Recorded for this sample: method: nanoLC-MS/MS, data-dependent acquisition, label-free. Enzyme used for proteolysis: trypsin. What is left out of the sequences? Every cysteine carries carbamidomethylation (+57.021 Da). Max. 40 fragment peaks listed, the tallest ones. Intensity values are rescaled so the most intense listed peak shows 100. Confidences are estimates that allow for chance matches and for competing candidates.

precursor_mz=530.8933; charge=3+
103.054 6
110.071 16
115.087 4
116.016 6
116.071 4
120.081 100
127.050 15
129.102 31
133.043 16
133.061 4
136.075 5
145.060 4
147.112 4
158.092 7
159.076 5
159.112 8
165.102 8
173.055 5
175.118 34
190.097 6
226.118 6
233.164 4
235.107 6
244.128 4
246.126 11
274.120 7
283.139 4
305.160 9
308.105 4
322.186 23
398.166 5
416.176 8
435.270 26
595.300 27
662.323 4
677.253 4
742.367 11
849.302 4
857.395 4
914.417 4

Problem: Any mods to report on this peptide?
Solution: Yes. The peptide carries the following: deamidation on N8.

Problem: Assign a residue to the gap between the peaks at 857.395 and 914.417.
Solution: The match is glycine (G): gap 57.022, residue mass 57.021.

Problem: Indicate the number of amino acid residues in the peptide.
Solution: It contains 13 residues.

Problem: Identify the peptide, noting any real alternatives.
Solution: GDKDCTGN[+0.9840]FCLFR (near certain, 99%)

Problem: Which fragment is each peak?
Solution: 120.081 -> imm. F; 175.118 -> y_1; 595.300 -> y_4; 435.270 -> y_3; 322.186 -> y_2; 133.043 -> imm. C(cam); 246.126 -> int(CL-CO); 742.367 -> y_5; 305.160 -> y_2-NH3; 416.176 -> b_4; 158.092 -> y_1-NH3; 274.120 -> int(CL); 173.055 -> b_2; 159.076 -> int(TG); 398.166 -> b_4-H2O; 145.060 -> a_2; 914.417 -> y_7; 283.139 -> b_3-H2O; 308.105 -> int(FC); 849.302 -> b_8; 677.253 -> b_6; 244.128 -> int(DK); 857.395 -> y_6

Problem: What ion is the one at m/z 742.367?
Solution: m/z 742.367 corresponds to y_5, i.e. the last 5 residues (FCLFR), charge 1+.

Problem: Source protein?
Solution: Serotransferrin (Tf, P12346), residues 630 to 642; it is shared, with other genes numbering 1.

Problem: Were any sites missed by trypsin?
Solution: Count: 1. Location: after K3.

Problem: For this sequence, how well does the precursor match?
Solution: Theoretical m/z 530.8940; mass error -1.4 ppm.